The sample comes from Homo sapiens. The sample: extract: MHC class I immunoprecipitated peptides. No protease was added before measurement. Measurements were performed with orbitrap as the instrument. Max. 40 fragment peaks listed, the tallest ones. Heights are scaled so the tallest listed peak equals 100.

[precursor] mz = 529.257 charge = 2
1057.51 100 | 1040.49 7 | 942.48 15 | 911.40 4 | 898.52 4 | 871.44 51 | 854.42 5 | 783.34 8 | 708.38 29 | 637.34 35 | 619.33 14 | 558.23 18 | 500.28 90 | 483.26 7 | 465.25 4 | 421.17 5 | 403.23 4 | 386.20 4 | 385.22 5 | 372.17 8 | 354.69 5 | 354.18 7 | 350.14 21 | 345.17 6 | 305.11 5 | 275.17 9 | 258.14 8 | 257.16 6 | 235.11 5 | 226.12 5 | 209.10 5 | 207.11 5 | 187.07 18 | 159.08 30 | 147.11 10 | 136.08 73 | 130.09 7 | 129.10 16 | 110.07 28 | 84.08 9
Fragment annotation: 147.11 -> y1 +K; 275.17 -> y2 +Q; 403.23 -> y3 +Q; 500.28 -> y4 +P; 637.34 -> y5 +H; 708.38 -> y6 +A; 354.69 -> y6²⁺; 871.44 -> y7 +Y; 942.48 -> y8 +A; 187.07 -> b2 +DA; 350.14 -> b3 +Y; 421.17 -> b4 +A; 558.23 -> b5 +H; 783.34 -> b7 +PQ; 911.40 -> b8 +Q; 129.10 -> y1-H2O; 130.09 -> y1-NH3; 257.16 -> y2-H2O; 258.14 -> y2-NH3; 385.22 -> y3-H2O; 386.20 -> y3-NH3; 483.26 -> y4-NH3; 854.42 -> y7-NH3; 159.08 -> a2; 1057.51 -> p; 207.11 -> int AY-CO; 209.10 -> int AH; 226.12 -> int PQ; 235.11 -> int AY; 354.18 -> int PQQ; 372.17 -> int YAH; 84.08 -> imm. K-NH3; 110.07 -> imm. H; 136.08 -> imm. Y
Sequence: DAYAHPQQK - high, 99%
Modified residues: none
Chemical formula: C46H68N14O15
Monoisotopic mass: 1056.4989 Da
Matched intensity: 94%
Cleavages seen: 8 of 8
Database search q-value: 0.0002
Source protein: Tumor necrosis factor receptor type 1-associated DEATH domain protein (TRADD, Q15628)
Residues: 30-38
Precursor neutral mass: 1056.499 Da